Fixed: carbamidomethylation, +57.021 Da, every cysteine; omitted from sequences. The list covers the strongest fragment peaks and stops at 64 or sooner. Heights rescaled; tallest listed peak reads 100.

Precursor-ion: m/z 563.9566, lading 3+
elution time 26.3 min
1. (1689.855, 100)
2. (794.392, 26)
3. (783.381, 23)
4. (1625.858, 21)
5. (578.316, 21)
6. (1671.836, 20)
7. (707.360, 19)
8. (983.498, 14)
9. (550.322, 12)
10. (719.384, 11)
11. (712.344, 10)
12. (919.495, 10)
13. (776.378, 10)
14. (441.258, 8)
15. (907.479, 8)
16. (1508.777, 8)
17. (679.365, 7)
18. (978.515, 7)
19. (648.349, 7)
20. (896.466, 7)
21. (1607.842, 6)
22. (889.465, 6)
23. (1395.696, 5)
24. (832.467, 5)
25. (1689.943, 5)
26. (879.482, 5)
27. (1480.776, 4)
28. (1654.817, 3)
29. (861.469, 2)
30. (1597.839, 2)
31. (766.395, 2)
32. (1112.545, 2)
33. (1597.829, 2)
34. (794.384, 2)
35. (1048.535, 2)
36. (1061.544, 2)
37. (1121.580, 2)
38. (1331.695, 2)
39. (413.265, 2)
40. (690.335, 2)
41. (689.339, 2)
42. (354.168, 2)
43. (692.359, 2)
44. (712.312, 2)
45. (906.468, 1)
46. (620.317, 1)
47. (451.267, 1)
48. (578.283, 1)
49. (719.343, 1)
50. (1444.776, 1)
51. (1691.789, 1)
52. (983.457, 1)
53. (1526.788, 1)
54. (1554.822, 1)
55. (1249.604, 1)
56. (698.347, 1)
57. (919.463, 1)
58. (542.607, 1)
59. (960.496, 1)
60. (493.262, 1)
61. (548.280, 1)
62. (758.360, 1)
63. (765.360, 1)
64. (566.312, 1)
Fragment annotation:
ion	m/z
a4	413.265
b4	441.258
y3	451.267
y4-NH3	548.280
a5	550.322
b5	578.316
y5-CH4SO	648.349
a6	679.365
b6-NH3	690.335
b12^2	698.347
b6	707.360
y5	712.344
y6-CH4SO	719.384
a7	766.395
b7-H2O	776.378
y6	783.381
b7	794.392
y7-CH4SO	832.467
a8	879.482
b8-H2O	889.465
y7	896.466
b8	907.479
y8-CH4SO	919.495
b9-H2O	960.496
b9	978.515
y8	983.498
b10-CH4SO	1061.544
y9	1112.545
y10	1249.604
b12-CH4SO	1331.695
b12	1395.696
b13-CH4SO	1444.776
a13	1480.776
b13	1508.777
p	1689.855
Rank 1: IRGNHESLAM(ox)NRIY [99%]
Modified residues: oxidation on M10
Monoisotopic mass: 1688.8417 Da
Share of listed intensity explained: 79%
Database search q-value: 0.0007
Neutral mass: 1688.848 Da
Order not fixed by the main ion series: I1-N4, M10-N11

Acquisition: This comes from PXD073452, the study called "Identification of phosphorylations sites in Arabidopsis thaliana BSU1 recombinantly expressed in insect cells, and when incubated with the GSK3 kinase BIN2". Derived from Arabidopsis thaliana. The study maps in vitro phosphorylation sites of the Arabidopsis phosphatase BSU1 (Kelch domain, phosphatase domain and full-length protein) expressed in baculovirus-infected insect cells. The proteins were analysed alone (control) or after incubation with the GSK3 kinase BIN2 expressed in E. coli, with ATP and MgCl2. Digestion protease: chymotrypsin.